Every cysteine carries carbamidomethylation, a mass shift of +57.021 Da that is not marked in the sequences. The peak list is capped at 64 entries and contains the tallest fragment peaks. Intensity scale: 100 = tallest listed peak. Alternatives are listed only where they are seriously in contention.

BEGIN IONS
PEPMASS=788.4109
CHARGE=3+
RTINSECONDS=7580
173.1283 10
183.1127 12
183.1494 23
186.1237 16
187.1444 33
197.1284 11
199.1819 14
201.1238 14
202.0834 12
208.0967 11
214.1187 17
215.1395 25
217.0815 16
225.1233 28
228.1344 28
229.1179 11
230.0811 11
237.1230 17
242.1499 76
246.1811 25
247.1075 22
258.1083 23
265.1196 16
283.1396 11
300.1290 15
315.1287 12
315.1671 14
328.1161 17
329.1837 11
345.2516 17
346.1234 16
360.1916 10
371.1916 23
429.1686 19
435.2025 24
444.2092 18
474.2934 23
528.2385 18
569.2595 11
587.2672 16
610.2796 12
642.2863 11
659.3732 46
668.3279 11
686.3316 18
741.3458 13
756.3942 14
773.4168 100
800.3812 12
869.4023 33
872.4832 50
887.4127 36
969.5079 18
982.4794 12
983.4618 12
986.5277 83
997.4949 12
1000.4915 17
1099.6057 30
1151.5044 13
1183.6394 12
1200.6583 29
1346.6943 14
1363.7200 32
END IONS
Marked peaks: 173.1283 -> y_3^2, 183.1127 -> int(SI-18), 186.1237 -> int(VN-28), 187.1444 -> int(TL-28), 197.1284 -> int(TL-18), 201.1238 -> int(SI), 202.0834 -> int(NS), 214.1187 -> int(VN), 215.1395 -> int(TL), 217.0815 -> int(ES), 225.1233 -> b_2-17, 228.1344 -> int(LN), 229.1179 -> int(EV), 237.1230 -> int(YT-28), 242.1499 -> b_2, 246.1811 -> y_2, 247.1075 -> int(YT-18), 258.1083 -> int(QE), 265.1196 -> int(YT), 300.1290 -> int(NGQ), 315.1287 -> int(GQE), 315.1671 -> int(NSI), 328.1161 -> int(ESE-18), 329.1837 -> int(TLN), 345.2516 -> y_3, 346.1234 -> int(ESE), 371.1916 -> b_3, 474.2934 -> y_4, 569.2595 -> b_5-18, 587.2672 -> b_5, 659.3732 -> y_6, 668.3279 -> b_6-18, 686.3316 -> b_6, 756.3942 -> y_7-17, 773.4168 -> y_7, 800.3812 -> b_7, 869.4023 -> b_8-18, 872.4832 -> y_8, 887.4127 -> b_8, 969.5079 -> y_9-17, 982.4794 -> b_9-18, 983.4618 -> b_9-17, 986.5277 -> y_9, 1000.4915 -> b_9, 1099.6057 -> y_10, 1183.6394 -> y_11-17, 1200.6583 -> y_11, 1346.6943 -> y_12-17, 1363.7200 -> y_12
Candidate: LQESEVNSIYTLNVNGQEVVK (confidence 99%)
Modified residues: none
Monoisotopic mass: 2362.2016 Da
Precursor error: +3.9 ppm
Share of listed intensity explained: 84%
Bond coverage: 16 of 20
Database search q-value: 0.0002
Observed mass: 2362.211 Da
Order taken from the database: L1-Q2, S4-E5, G16-Q17, V20-K21

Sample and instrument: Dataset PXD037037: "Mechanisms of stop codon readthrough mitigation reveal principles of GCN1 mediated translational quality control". The study's record names Caenorhabditis elegans and Homo sapiens. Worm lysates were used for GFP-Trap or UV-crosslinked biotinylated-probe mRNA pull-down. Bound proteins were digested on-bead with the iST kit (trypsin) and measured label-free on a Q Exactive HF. Protein cleavage by trypsin. Instrument: Q Exactive HF (fragmentation by HCD).